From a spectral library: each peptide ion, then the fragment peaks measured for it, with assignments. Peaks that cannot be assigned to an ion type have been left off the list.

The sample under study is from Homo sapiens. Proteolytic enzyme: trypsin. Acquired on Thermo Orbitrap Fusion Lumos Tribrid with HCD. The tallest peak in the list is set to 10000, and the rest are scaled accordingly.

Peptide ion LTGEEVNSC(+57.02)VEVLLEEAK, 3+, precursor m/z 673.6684
* Mz:129.102, y:3236, label:y1-H2O
* Mz:130.086, y:2257, label:y1-NH3
* Mz:133.042, y:2235, label:imm C(cam)
* Mz:147.113, y:6566, label:y1
* Mz:187.143, y:4133, label:a2
* Mz:201.123, y:4377, label:y2-NH3
* Mz:215.139, y:4480, label:b2
* Mz:218.150, y:3477, label:y2
* Mz:244.165, y:10000, label:a3
* Mz:358.162, y:3706, label:internal-EEV
* Mz:476.236, y:5647, label:y4
* Mz:530.246, y:3242, label:b5
* Mz:589.321, y:5994, label:y5
* Mz:629.311, y:3269, label:b6
* Mz:702.404, y:6411, label:y6
* Mz:801.471, y:4835, label:y7
* Mz:930.516, y:3706, label:y8
Reliability: 99%